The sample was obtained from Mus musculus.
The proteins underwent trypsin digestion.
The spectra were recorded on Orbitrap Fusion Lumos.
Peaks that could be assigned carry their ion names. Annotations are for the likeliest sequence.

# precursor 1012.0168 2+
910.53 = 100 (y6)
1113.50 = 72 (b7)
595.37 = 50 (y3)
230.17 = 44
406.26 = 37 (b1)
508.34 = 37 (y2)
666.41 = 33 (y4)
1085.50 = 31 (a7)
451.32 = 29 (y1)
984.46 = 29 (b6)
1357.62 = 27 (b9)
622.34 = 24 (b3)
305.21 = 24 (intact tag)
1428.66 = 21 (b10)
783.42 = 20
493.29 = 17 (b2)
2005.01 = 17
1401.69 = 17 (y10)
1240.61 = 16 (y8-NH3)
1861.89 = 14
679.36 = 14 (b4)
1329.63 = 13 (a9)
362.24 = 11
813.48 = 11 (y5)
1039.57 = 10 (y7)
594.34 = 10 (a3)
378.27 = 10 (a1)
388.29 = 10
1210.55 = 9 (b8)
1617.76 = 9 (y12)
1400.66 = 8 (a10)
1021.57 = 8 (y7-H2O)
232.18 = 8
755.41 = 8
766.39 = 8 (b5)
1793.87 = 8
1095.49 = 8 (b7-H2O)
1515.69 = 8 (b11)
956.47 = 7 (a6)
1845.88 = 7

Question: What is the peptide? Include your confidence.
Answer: (+304.21)-TSEGSW(+31.99)EPFASGK(+304.21)
Probability: 90%

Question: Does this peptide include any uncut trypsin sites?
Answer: Missed cleavages: none.